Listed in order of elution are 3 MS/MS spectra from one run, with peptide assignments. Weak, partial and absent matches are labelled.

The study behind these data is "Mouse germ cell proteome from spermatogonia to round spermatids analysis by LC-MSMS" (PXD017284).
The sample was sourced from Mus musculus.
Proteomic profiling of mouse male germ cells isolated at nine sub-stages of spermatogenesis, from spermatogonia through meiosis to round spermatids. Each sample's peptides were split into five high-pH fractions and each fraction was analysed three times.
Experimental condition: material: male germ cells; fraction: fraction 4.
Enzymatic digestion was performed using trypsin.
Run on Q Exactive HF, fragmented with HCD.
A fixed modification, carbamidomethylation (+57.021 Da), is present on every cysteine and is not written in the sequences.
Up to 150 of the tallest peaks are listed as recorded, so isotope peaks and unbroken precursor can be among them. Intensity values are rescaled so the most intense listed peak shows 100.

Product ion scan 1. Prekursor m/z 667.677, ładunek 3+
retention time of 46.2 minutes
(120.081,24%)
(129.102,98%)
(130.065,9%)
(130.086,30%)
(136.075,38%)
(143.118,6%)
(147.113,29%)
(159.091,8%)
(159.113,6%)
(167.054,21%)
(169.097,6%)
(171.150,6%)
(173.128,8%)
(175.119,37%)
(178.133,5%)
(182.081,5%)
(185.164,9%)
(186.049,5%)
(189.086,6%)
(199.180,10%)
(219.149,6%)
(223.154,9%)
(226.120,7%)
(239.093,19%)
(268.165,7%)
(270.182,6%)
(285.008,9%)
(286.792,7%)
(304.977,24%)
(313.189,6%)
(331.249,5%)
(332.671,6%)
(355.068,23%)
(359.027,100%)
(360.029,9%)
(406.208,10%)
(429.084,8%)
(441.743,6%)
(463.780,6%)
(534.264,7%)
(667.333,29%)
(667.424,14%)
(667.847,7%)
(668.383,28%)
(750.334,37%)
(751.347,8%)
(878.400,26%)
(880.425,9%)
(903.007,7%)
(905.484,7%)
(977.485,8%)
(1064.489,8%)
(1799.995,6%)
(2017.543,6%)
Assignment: KLPPGSWAVSVQSEQSGSR at M+1
ID confidence: highly likely
Molecular formula: C86H138N26O29; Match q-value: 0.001
Assignments: imm(W) at 159.091; y1 at 175.119; y4 at 406.208; y5 at 534.264; y7 at 750.334; y8 at 878.400; y10 at 1064.489

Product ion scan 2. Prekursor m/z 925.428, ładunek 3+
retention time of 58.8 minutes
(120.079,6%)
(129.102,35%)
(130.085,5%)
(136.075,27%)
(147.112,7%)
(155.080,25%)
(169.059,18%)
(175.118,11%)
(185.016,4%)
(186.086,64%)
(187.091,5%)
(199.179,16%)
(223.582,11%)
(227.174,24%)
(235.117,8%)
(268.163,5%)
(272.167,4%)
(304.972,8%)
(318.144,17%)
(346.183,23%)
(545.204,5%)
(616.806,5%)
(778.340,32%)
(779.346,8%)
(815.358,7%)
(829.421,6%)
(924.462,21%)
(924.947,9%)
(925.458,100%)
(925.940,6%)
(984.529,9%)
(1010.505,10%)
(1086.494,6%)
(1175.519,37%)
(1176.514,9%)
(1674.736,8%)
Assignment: GQVPGYPASQNPGMTLPHYPYGDGNR at M+1
ID confidence: highly likely
Molecular formula: C122H177N35O38S; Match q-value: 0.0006
Assignments: imm(Y) at 136.075; int PG at 155.080; b2-NH3 at 169.059; y1 at 175.118; b2 at 186.086; b2+i at 187.091; int PH at 235.117; int PGY at 318.144; y3 at 346.183; y7 at 778.340; y7+i at 779.346; y20(2+) at 1086.494; y10 at 1175.519; y10+i at 1176.514

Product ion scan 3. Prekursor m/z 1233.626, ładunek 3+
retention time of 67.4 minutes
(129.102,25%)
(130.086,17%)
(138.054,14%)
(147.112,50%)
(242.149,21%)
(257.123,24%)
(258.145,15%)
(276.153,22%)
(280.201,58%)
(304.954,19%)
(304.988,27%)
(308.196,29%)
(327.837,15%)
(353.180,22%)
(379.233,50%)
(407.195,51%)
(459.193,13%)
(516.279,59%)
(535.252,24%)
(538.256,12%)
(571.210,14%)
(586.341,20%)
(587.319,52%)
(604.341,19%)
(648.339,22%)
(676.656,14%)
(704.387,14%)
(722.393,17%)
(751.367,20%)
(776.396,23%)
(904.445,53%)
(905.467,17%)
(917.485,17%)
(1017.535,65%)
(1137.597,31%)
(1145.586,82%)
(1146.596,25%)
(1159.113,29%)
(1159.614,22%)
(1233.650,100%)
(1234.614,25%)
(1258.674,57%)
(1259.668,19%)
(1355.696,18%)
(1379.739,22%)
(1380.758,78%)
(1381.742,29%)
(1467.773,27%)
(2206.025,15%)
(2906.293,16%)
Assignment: QPPPLAPQSPQGGVLGGGSSNQQQQIQLQQLQMEK at M+2
ID confidence: more likely than not
Assignments: y1-H2O at 129.102; y1-NH3 at 130.086; y1 at 147.112; int QI at 242.149; int QQ at 257.123; y2-H2O at 258.145; y2 at 276.153; int PPL at 308.196; int PPLA at 379.233; y3 at 407.195; b5-NH3 at 516.279; y4 at 535.252; int PQSPQ at 538.256; b6-H2O at 586.341; b6-NH3 at 587.319; b6 at 604.341; y5 at 648.339; y6 at 776.396; y7 at 904.445; y8 at 1017.535; y9 at 1145.586; y9+i at 1146.596; y10 at 1258.674; y10+i at 1259.668; b15 at 1467.773